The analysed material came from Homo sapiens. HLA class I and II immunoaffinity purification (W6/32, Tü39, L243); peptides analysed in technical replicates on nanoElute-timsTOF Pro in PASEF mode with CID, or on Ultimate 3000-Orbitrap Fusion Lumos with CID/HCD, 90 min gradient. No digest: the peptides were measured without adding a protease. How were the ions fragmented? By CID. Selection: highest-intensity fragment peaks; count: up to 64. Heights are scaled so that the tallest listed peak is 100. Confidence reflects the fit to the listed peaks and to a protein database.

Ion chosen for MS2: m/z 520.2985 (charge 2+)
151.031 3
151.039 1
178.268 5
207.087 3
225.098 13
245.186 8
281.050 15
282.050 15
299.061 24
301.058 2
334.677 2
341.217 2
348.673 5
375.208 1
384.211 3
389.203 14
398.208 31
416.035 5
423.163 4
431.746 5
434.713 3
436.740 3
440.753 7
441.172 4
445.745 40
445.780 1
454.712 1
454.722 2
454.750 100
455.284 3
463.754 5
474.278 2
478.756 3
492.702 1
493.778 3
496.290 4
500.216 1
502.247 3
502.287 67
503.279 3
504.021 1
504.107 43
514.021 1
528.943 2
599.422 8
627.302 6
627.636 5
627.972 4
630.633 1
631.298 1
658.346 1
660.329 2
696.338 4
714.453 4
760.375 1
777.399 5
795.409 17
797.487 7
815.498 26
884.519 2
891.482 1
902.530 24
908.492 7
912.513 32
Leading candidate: HSTDRVVLI
Reliability: firm, 99%
Modifications: none | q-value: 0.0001 | Source protein: Heterogeneous nuclear ribonucleoprotein K (HNRNPK, P61978) | Species: Homo sapiens | Observed mass: 1038.582 Da | Order taken from the database: R5-V6
Fragment assignments: 207.087 = b2-H2O; 225.098 = b2; 245.186 = y2; 348.673 = b6²⁺; 389.203 = b7-H2O²⁺; 398.208 = b7²⁺; 423.163 = b4-H2O; 441.172 = b4; 445.745 = b8-H2O²⁺; 454.750 = b8²⁺; 599.422 = y5; 696.338 = b6; 714.453 = y6; 777.399 = b7-H2O; 795.409 = b7; 797.487 = y7-H2O; 815.498 = y7; 884.519 = y8-H2O; 902.530 = y8; 908.492 = b8